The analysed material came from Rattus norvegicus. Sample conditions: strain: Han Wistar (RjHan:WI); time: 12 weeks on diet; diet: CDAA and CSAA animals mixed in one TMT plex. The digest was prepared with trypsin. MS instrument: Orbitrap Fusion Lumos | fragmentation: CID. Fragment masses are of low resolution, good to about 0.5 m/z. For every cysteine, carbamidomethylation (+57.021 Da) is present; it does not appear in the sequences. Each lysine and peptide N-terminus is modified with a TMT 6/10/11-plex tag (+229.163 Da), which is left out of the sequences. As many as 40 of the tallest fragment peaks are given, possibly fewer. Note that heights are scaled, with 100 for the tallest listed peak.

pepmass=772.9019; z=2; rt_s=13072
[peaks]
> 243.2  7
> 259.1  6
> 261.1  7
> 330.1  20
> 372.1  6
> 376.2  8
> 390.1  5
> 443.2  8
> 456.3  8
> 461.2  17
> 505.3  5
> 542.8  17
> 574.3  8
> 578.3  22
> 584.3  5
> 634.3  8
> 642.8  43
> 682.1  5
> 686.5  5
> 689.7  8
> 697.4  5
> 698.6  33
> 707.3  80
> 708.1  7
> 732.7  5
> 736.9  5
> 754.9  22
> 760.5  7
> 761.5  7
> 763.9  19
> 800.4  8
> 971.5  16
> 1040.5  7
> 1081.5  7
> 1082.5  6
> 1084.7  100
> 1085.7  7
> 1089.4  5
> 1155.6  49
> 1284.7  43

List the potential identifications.
#1 LLDDNGNIAEEL	99%

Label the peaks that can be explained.
261.1 [y2], 390.1 [y3], 461.2 [y4], 574.3 [y5], 1089.4 [y10], 456.3 [b2], 686.5 [b4], 800.4 [b5], 971.5 [b7], 1084.7 [b8], 1155.6 [b9], 1284.7 [b10], 243.2 [y2-H2O], 372.1 [y3-H2O], 443.2 [y4-H2O], 763.9 [precursor-H2O++], 1085.7 [b8 isotope]

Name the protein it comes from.
Selenoprotein F (Selenof, Q923V8), residues 130 to 141.

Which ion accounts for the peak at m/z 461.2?
At m/z 461.2: y4, corresponding to the last 4 residues (AEEL), charge 1+.

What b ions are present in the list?
b2, b4, b5, b7, b8, b9 and b10.